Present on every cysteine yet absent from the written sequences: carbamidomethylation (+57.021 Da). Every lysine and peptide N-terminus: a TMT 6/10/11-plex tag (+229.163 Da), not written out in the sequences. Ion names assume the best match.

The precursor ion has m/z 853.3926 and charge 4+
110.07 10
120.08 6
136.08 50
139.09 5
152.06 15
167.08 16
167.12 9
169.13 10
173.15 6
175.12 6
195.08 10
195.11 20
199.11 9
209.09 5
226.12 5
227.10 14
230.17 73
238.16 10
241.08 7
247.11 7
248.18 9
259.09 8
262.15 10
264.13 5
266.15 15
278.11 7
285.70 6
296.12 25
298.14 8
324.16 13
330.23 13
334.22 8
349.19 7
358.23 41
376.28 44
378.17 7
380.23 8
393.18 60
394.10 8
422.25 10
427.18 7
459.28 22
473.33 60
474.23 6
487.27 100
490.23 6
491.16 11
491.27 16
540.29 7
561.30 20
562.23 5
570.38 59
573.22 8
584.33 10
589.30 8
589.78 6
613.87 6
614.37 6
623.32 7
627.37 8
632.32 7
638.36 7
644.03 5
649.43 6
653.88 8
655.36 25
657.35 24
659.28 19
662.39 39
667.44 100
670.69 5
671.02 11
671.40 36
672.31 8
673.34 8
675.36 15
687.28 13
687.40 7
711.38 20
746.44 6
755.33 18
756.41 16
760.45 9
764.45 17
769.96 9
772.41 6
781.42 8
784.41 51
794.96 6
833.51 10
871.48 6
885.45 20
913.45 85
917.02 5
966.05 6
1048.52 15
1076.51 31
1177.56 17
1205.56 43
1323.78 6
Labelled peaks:
- y4, 667.44
- b2, 487.27
- b6, 913.45
- whole tag, 230.17
- y2, 473.33
- y3, 570.38
- b5, 784.41
- imm Y, 136.08
- y1, 376.28
- b8, 1205.56
- b1, 358.23
- b7, 1076.51
- b4, 655.36
- a2, 459.28
- a6, 885.45
- y11-H3PO4++, 711.38
- int(PP), 195.11
- a8, 1177.56
- a5, 756.41
- int(PPA), 266.15
- a7, 1048.52
- int(EP), 227.10
- int(EPP), 324.16
- a1, 330.23
- int(PPES(ph)PV), 687.28
- int(PPES(ph)), 491.16
- y6-H3PO4, 833.51
- b3, 584.33
- int(PPAR), 422.25
- int(EP-CO), 199.11
- int(PP-CO), 167.12
- int(EPA), 298.14
- int(PES(ph)), 394.10
- a4, 627.37
- y4++, 334.22
- int(EE), 259.09
- int(EPAE), 427.18
- int(EE-H2O), 241.08
- y3++, 285.70
- y4-H2O, 649.43
- int(EP-H2O), 209.09
Best match: QEPAEEYEPPES(ph)PVPPARS(ph)PS(ph)PPPK
How sure: 99%
Runners-up: none
Modified residues: phosphorylation on S12, phosphorylation on S19 and phosphorylation on S21
Elemental formula: C137[13C]8H225N32[15N]2O54P3
Mass error: +2.5 ppm
Matched intensity: 63%
Taxon: Mus musculus
Observed mass: 3409.541 Da
Residues the ladder does not order: P9-S21

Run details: This one is from Mus musculus. Conditions of this sample: strain: C57BL/6J; material: pancreatic islets.